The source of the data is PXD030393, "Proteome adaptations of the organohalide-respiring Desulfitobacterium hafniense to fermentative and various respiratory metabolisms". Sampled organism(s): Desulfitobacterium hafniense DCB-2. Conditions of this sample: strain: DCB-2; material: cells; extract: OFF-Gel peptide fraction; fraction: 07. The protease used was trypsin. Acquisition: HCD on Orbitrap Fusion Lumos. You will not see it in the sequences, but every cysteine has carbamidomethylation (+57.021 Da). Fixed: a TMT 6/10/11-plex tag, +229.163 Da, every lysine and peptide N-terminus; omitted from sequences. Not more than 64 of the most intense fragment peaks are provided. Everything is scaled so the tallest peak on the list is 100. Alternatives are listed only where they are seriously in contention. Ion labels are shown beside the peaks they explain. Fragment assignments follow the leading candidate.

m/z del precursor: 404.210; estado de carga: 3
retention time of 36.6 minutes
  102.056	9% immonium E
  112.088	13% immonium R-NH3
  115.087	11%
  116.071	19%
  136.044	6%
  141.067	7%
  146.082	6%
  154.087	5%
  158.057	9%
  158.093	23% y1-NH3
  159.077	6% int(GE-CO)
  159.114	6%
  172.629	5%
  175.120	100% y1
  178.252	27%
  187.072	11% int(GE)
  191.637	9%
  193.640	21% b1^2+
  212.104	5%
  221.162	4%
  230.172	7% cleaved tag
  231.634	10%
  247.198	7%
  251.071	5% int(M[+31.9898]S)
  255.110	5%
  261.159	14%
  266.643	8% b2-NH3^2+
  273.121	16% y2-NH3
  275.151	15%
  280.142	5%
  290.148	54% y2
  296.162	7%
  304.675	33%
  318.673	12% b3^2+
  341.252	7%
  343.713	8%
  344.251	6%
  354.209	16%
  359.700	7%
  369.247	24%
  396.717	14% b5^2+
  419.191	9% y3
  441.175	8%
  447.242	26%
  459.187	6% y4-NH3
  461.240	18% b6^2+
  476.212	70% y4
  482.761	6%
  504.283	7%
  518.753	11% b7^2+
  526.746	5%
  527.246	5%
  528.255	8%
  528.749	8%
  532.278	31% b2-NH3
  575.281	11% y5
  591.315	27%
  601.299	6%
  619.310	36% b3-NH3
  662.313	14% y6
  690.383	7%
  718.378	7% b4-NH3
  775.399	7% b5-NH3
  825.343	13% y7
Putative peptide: RM[+31.9898]SVGEDR
How sure: 90%
Modified residues: dioxidation on M2
Elemental formula: C44[13C]4H84N15[15N]O18S
Calculated mass: 1209.5975 Da
Intensity explained: 58%
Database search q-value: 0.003
Protein match: Tyrosine--tRNA ligase (tyrS, B8G0N6)
Position in protein: 207-214
Protein's organism: Desulfitobacterium hafniense
Order taken from the database: none